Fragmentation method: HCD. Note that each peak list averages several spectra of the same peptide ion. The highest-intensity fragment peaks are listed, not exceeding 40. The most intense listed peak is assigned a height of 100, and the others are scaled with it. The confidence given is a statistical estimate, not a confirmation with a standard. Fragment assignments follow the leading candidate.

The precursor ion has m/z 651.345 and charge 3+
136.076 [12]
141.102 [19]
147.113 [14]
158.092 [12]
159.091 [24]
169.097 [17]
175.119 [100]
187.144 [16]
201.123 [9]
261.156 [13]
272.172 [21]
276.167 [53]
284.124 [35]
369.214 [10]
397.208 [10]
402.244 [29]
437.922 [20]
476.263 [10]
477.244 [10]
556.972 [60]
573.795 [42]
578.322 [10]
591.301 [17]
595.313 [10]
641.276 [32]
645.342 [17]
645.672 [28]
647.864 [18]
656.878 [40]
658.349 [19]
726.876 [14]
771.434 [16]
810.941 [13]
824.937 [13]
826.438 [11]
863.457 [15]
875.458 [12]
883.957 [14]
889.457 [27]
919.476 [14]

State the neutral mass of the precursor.
The calculation (m/z − 1.00728) × 3 returns 1951.013 Da.

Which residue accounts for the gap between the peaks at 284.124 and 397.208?
gap=113.084; residue=leucine or isoleucine (L/I); residue mass=113.084

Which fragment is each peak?
141.10 = a2; 158.09 = y1-NH3; 169.10 = b2; 175.12 = y1; 284.12 = b3; 369.21 = a4; 397.21 = b4; 477.24 = b8(2+); 556.97 = y14(3+); 578.32 = y10(2+); 591.30 = b10(2+); 595.31 = y15(3+); 641.28 = b6; 645.34 = parent-H2O(3+); 645.67 = parent-NH3(3+); 658.35 = y6; 726.88 = b13(2+); 771.43 = y7; 824.94 = b15(2+); 826.44 = y14-NH3(2+); 883.96 = y15-NH3(2+); 889.46 = b16(2+); 919.48 = y16-NH3(2+)

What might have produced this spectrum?
PADLEDRRVEITGPVER [99%]